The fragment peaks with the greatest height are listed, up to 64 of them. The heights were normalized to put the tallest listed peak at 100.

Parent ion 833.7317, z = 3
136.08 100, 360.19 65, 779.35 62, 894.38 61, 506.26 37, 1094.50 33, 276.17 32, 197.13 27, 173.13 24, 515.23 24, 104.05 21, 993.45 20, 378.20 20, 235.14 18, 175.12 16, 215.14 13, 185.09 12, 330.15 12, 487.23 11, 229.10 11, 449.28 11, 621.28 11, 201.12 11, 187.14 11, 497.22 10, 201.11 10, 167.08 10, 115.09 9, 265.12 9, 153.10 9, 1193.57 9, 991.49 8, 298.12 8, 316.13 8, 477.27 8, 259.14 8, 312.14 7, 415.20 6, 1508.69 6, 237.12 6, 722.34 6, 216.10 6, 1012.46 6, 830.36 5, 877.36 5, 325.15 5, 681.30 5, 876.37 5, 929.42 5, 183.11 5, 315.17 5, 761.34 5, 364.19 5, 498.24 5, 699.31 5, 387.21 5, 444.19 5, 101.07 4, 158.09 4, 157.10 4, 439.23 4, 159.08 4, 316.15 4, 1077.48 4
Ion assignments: 175.12 [y1], 276.17 [y2], 506.26 [y4], 621.28 [y5], 722.34 [y6], 779.35 [y7], 894.38 [y8], 993.45 [y9], 1094.50 [y10], 1193.57 [y11], 1508.69 [y14], 215.14 [b2], 378.20 [b3], 477.27 [b4], 991.49 [b10], 158.09 [y1-17], 259.14 [y2-17], 761.34 [y7-18], 876.37 [y8-18], 197.13 [b2-18], 360.19 [b3-18], 187.14 [a2], 449.28 [a4], 157.10 [internal PS-28], 159.08 [internal TG], 167.08 [internal PS-18], 173.13 [internal VT-28], 183.11 [internal VT-18], 185.09 [internal PS], 201.11 [internal PM-28], 201.12 [internal VT], 216.10 [internal TGG], 229.10 [internal PM], 237.12 [internal TY-28], 265.12 [internal TY], 298.12 [internal PSM-18], 312.14 [internal PMT-18], 316.13 [internal PSM], 316.15 [internal TVD], 330.15 [internal PMT], 364.19 [internal TYV], 415.20 [internal PSMV], 444.19 [internal PMTGG], 515.23 [internal PMTGGA], 104.05 [imm M], 136.08 [imm Y]
Suggested sequence: ITYVPMTGGAPSMVTVDGTDTETR (0.99)
Modified residues: none
Molecular formula: C105H171N27O39S2
Calculated mass: 2498.1669 Da
Error: +2.6 ppm
Bonds covered: 14 of 23
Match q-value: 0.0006
Protein: Tenascin (Tnc, Q80YX1)
Residues: 1651-1674
Organism: Mus musculus
Precursor neutral mass: 2498.173 Da
Stretches of unproven order: I1-T2, P5-A10, P11-M13, T21-E22

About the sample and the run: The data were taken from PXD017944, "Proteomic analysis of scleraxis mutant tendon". The sample was obtained from Mus musculus. Conditions of this sample: material: plantaris tendon; genotype: wild type; treatment: mechanical overload; time: 7 days overload; extract: 4 M guanidine-HCl soluble fraction. Proteins were subjected to digestion with trypsin. Mass spectrometer used: Q Exactive.